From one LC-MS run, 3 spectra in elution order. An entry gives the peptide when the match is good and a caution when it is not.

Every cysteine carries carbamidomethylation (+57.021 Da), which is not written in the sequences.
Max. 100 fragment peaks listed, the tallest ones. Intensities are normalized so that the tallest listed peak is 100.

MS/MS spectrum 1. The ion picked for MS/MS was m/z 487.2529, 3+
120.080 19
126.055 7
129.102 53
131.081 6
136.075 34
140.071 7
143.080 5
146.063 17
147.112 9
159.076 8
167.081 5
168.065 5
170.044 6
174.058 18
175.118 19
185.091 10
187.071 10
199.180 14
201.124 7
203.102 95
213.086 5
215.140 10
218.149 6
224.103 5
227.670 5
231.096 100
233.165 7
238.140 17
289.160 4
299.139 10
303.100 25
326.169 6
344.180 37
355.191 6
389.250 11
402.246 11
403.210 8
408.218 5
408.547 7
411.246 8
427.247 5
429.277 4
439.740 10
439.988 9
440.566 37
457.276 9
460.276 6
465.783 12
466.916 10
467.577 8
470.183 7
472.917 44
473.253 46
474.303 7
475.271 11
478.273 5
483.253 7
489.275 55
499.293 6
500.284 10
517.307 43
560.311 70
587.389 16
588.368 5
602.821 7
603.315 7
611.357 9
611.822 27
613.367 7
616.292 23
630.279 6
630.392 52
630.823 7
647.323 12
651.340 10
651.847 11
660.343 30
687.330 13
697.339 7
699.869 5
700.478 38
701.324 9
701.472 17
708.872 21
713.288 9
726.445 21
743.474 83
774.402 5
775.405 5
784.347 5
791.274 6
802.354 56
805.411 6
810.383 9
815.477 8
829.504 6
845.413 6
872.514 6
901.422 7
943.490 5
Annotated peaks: nothing assigned
Possible sequences: not identified
Neutral mass: 1458.737 Da
Seems to contain ions of: KATDAEADVASLNR/3 at m/z 487.58, with y1+ 175.12, y2+ 289.16, y3+ 402.25, y4+ 489.28, y5+ 560.31, b6+ 616.29, b7+ 687.33, b8+ 802.35, b9+ 901.42

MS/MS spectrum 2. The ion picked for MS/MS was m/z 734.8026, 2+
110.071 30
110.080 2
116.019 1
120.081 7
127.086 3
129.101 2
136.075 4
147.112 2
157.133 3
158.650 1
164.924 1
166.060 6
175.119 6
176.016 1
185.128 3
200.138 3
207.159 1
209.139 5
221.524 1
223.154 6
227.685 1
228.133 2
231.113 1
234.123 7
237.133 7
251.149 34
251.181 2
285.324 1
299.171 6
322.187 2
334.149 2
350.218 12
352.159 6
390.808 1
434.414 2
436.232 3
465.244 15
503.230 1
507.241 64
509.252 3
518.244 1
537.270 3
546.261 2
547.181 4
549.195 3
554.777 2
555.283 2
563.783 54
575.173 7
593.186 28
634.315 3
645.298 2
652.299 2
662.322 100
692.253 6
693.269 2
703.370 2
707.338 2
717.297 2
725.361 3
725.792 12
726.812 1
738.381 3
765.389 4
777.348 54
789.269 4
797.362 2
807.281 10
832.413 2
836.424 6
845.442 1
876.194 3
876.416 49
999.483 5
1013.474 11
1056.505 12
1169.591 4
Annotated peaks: nothing assigned
Possible sequences: unknown
Neutral mass: 1467.591 Da

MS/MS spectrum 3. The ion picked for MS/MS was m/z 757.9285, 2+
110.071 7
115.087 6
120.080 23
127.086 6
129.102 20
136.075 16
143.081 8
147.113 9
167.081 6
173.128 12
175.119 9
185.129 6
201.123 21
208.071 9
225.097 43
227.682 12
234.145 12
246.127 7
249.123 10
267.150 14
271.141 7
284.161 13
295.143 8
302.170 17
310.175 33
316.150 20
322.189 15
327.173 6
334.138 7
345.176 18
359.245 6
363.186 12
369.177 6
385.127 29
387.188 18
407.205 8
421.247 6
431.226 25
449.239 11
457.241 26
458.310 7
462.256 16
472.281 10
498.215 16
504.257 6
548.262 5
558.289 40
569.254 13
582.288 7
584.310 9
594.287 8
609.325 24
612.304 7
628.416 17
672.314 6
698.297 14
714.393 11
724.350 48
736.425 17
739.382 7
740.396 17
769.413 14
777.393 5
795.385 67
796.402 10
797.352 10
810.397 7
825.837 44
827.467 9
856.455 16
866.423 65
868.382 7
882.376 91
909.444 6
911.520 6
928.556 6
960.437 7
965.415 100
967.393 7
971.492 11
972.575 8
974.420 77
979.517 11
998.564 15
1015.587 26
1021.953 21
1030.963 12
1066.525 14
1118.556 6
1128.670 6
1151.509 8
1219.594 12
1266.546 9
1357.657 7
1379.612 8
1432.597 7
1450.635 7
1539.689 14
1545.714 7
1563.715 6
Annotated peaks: nothing assigned
Possible sequences: unknown
Neutral mass: 1513.842 Da

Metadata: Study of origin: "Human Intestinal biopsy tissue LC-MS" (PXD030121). The sample is from Homo sapiens. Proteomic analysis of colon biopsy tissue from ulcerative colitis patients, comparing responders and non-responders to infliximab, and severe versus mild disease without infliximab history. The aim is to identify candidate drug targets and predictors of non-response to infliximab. Proteolysis was carried out with trypsin. Mass spectrometer Orbitrap Exploris 480, fragmentation HCD.